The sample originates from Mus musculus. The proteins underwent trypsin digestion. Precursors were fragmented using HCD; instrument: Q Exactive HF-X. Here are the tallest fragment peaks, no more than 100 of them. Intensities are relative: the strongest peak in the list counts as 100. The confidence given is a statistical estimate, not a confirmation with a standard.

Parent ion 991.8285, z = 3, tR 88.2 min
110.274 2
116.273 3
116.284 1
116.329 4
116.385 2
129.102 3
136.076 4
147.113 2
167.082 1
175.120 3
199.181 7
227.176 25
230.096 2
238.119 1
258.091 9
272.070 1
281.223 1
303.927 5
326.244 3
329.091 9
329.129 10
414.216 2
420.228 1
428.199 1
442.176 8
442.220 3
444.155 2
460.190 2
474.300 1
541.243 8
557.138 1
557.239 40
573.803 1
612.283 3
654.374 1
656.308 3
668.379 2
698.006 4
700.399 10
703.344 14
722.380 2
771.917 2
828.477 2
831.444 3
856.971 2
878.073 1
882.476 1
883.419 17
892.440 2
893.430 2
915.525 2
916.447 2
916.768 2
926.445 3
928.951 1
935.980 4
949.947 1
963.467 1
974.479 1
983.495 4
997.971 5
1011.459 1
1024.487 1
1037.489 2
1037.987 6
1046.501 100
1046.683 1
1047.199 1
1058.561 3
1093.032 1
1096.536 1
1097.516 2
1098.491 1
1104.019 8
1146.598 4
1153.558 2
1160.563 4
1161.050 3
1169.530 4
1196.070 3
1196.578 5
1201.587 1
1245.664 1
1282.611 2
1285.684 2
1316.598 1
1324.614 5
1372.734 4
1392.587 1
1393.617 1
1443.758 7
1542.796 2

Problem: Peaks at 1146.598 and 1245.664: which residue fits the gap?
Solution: The gap equals 99.066 and corresponds to valine (V), which has a residue mass of 99.068.

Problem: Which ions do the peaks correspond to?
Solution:
175.120  y1
474.300  y4
700.399  y6
915.525  y8
1146.598  y10
573.803  y10^2
1245.664  y11
892.440  y15^2
997.971  y17^2
1046.501  y18^2
1104.019  y19^2
1160.563  y20^2
1196.070  y21^2
1324.614  y23^2
227.176  b2
326.244  b3
654.374  b6
882.476  b8
883.419  y15-18^2
1037.489  y18-18^2
1037.987  y18-17^2
1058.561  b10-18
199.181  a2
230.096  int PC(cam)-28
258.091  int PC(cam)
329.129  int PC(cam)A
428.199  int VPC(cam)A
460.190  int C(cam)ALD
557.239  int PC(cam)ALD
136.076  Imm-Y
1196.578  y21^2 13C

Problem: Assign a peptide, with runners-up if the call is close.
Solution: LLVPC(cam)ALDPPNTNC(cam)YVC(cam)ASKPEVTVR
Chance of being right: 99%

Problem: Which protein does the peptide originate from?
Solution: SUMO-activating enzyme subunit 2 (Uba2, Q9Z1F9), residues 426 to 451.

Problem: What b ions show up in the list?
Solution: b2, b3, b6 and b8.

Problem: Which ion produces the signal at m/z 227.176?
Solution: The m/z 227.176 peak is b2, meaning the first 2 residues (LL), charge 1+.

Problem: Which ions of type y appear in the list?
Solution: y1, y4, y6, y8, y10, y11, y15, y17, y18, y19, y20, y21 and y23.